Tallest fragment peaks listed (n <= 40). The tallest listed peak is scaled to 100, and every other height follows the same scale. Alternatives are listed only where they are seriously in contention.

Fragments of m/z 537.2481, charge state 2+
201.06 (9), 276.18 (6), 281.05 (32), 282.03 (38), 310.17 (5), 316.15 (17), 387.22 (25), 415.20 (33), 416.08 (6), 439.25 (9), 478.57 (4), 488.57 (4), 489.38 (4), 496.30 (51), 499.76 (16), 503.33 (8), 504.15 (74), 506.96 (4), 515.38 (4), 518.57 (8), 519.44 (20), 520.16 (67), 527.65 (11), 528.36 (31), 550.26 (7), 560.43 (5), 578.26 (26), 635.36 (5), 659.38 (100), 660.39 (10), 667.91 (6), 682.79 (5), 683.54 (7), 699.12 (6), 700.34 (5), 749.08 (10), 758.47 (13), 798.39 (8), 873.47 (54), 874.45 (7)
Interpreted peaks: 276.18 -> y_2+ +TR, 439.25 -> y_3+ +Y, 496.30 -> y_4+ +G, 659.38 -> y_5+ +Y, 758.47 -> y_6+ +V, 873.47 -> y_7+ +D, 201.06 -> b_2+ +AE, 316.15 -> b_3+ +D, 415.20 -> b_4+ +V, 578.26 -> b_5+ +Y, 635.36 -> b_6+ +G, 798.39 -> b_7+ +Y, 387.22 -> a_4+, 550.26 -> a_5+, 528.36 -> prec-H2O++, 416.08 -> b_4+ 13C, 660.39 -> y_5+ 13C, 874.45 -> y_7+ 13C
What it could be:
- AEDVYGYTR - 99%
Modified residues: none | Chemical formula: C47H68N12O17 | Explained intensity: 55% | Backbone bonds with an ion: 6 of 8

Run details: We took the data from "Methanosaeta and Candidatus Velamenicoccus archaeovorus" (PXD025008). Conditions of this sample: run type: fraction series; organism: Methanosaeta and Candidatus Velamenicoccus archaeovorus (enrichment culture); material: cells; medium: methanogenic medium with limonene as carbon source; extract: 10 000 S pellet (10kS cells); fraction: gel slice 01. Enzymatic digestion was performed using trypsin. Fragmentation: CID; instrument: LTQ Orbitrap Velos. The fragment scans are low resolution (about ±0.5 m/z).